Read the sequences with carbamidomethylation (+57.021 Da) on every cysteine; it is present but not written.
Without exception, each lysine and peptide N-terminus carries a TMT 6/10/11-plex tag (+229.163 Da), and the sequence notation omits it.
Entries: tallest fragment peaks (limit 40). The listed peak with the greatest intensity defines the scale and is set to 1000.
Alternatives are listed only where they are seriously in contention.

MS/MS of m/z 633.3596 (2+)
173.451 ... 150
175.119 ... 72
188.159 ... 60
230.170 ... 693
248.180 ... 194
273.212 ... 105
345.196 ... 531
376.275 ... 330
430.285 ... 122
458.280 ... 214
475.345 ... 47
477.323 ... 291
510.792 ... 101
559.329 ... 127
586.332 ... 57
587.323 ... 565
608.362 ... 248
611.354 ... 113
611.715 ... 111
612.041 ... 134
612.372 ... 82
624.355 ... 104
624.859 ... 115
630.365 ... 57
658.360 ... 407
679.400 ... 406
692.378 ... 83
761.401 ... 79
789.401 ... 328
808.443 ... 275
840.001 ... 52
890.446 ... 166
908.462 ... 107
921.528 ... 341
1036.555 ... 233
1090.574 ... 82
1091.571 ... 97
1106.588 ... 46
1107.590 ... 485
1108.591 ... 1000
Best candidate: DLEAMTK
Estimated confidence: 99%
Mods: only the fixed ones
Formula: C49[13C]8H98N10[15N]2O17S
Monoisotopic mass: 1264.7103 Da
Cleavages seen: 6 of 6
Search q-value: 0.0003
Peak identities:
- 376.275: y1
- 477.323: y2
- 608.362: y3
- 679.400: y4
- 808.443: y5
- 921.528: y6
- 345.196: b1
- 458.280: b2
- 587.323: b3
- 658.360: b4
- 789.401: b5
- 890.446: b6
- 430.285: a2
- 559.329: a3
- 630.365: a4
- 761.401: a5
- 624.355: precursor-H2O^2
- 230.170: cleaved tag
- 624.859: precursor-H2O^2 M+1

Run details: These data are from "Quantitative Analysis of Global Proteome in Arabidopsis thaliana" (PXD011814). Sample from Arabidopsis thaliana. Sample conditions: material: seedling. Digested with trypsin. The mass spectrometer used was Q Exactive, with HCD as the fragmentation method.